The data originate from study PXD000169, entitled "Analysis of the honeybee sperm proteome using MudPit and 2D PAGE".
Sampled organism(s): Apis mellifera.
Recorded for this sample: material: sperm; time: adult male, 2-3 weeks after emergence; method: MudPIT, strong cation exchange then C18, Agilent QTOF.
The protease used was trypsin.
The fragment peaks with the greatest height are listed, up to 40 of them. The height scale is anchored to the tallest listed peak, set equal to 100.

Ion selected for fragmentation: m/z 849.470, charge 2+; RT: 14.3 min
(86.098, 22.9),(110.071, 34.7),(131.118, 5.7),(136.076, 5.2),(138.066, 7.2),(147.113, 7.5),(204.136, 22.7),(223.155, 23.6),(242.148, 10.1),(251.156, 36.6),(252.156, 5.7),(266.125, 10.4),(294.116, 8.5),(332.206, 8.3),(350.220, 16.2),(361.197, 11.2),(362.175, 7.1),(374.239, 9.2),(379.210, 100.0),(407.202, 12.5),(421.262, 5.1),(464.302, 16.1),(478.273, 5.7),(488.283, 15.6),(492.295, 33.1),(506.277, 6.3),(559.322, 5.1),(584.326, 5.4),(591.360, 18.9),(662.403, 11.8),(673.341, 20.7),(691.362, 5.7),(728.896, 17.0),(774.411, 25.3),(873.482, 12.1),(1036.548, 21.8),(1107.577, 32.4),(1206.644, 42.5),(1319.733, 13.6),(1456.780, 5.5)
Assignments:
y1 +K: 147.113
y2 +G: 204.136
y4 +GI: 374.239
y5 +N: 488.283
y6 +A: 559.322
y9 +TGG: 774.411
y10 +V: 873.482
y11 +Y: 1036.548
y12 +A: 1107.577
y13 +V: 1206.644
y14 +I: 1319.733
y15 +H: 1456.780
y15^2: 728.896
b2 +IQ: 242.148
b3 +H: 379.210
b4 +I: 492.295
b5 +V: 591.360
b6 +A: 662.403
b14^2: 691.362
b3-H2O: 361.197
b3-NH3: 362.175
a4: 464.302
int QH: 266.125
int HIV: 350.220
int HIVA: 421.262
int QHIV: 478.273
imm. L/I: 86.098
imm. H: 110.071
imm. Y: 136.076
Best candidate: IQHIVAYVTGGANGIGK - 99%
Chemical formula: C76H124N22O22; Calculated mass: 1696.9261 Da; Backbone bonds with an ion: 13 of 16; Measured neutral mass: 1696.925 Da; Specificity: one end was not made by the enzyme